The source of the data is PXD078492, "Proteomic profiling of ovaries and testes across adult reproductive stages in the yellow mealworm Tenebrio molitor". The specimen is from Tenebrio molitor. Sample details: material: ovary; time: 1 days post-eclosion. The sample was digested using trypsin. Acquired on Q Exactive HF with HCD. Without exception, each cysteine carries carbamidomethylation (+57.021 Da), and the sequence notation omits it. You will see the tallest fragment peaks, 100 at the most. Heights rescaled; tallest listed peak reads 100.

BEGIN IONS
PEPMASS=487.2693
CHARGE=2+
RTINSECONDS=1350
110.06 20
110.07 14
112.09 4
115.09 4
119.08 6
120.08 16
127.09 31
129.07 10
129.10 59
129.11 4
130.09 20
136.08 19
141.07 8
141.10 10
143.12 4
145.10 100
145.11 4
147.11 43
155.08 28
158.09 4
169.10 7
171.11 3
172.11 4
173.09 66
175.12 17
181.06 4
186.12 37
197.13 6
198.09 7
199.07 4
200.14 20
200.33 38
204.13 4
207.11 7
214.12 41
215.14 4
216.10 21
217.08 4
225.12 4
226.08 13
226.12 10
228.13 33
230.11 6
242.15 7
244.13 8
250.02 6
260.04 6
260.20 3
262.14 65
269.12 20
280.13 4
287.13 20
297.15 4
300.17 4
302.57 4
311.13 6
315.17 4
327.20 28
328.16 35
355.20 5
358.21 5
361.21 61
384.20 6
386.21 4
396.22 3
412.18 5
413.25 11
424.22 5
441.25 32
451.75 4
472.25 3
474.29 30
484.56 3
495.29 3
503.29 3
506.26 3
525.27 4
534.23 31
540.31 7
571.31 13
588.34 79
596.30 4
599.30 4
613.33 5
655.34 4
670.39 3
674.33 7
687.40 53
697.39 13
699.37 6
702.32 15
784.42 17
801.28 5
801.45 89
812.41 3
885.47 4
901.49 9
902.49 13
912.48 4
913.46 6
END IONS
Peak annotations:
- 147.11: y1 +K
- 262.14: y2 +D
- 361.21: y3 +V
- 474.29: y4 +I
- 588.34: y5 +N
- 687.40: y6 +V
- 801.45: y7 +N
- 902.49: y8 +T
- 451.75: y8++
- 173.09: b2 +AT
- 287.13: b3 +N
- 386.21: b4 +V
- 613.33: b6 +NI
- 129.10: y1-H2O
- 130.09: y1-NH3
- 244.13: y2-H2O
- 571.31: y5-NH3
- 784.42: y7-NH3
- 885.47: y8-NH3
- 155.08: b2-H2O
- 269.12: b3-H2O
- 596.30: b6-NH3
- 145.10: a2
- 358.21: a4
- 186.12: int(NV-CO)
- 198.09: int(TN-H2O)
- 200.14: int(NI-CO)
- 214.12: int(NV)
- 216.10: int(TN)
- 228.13: int(NI)
- 297.15: int(TNV-H2O)
- 315.17: int(TNV)
- 327.20: int(VNI)
- 328.16: int(NVN)
- 441.25: int(NVNI)
Interpretation: ATNVNIVDK
Probability: 99%
Other possibilities: none
Elemental formula: C41H72N12O15; Intensity explained: 68%; From protein: superoxide dismutase (GEV33_011676, A0A8J6L7V8); Protein positions: 108-116; Measured neutral mass: 972.524 Da; Order not fixed by the main ion series: none